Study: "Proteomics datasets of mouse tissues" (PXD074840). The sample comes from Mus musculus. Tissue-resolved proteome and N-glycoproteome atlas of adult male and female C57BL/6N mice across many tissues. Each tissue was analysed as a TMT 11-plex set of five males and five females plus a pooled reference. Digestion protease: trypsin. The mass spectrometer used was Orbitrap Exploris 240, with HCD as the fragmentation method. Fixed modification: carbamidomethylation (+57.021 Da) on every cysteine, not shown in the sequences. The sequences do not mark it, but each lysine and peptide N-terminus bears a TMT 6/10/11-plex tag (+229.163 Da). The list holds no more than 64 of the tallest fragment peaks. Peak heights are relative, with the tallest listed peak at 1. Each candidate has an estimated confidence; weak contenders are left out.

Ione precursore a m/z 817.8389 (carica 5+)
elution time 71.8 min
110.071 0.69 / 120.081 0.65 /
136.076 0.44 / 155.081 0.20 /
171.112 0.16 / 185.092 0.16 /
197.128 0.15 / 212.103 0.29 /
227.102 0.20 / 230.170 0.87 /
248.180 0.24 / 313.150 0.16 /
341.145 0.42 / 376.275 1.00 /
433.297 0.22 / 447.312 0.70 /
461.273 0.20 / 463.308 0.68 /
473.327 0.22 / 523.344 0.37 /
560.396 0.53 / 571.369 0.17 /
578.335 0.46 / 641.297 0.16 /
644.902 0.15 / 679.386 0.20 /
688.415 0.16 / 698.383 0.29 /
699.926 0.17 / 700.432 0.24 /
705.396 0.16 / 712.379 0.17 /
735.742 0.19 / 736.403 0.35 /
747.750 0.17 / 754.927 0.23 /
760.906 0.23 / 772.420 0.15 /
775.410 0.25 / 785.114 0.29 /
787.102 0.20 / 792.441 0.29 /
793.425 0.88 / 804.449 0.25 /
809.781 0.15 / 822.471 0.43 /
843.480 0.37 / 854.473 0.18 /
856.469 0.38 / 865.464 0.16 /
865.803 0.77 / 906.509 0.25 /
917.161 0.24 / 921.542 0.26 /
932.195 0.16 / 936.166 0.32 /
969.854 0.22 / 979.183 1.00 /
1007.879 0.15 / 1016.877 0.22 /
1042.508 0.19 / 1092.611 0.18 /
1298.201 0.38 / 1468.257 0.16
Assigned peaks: {"immonium F": 120.081, "immonium Y": 136.076, "internal PG": 155.081, "internal LG": 171.112, "internal PGG": 212.103, "internal PE": 227.102, "intact tag": 230.170, "internal PGGE": 341.145, "y1": 376.275, "y2": 463.308, "b6++": 571.369, "y3": 578.335, "b7++": 644.902, "y4": 679.386, "b8++": 688.415, "y5": 736.403, "y6-H2O": 775.410, "y6": 793.425, "b10++": 843.480, "b18+++": 865.803, "y7": 906.509, "b20+++": 917.161, "b21+++": 936.166, "b22+++": 979.183, "b23+++": 1016.877, "b14++": 1092.611, "b18++": 1298.201, "b22++": 1468.257}
Leading candidate: LVDKNIFSFYLNRDPEGQPGGELMLGGTDSK
Estimated confidence: confident
Mods: only the fixed ones
Calculated monoisotopic mass: 4084.1548 Da
Bond coverage: 17 of 30
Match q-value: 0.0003
Neutral mass: 4084.158 Da
Stretches of unproven order: L1-I6, F9-Y10, L11-D14, P15-Q18, P19-G20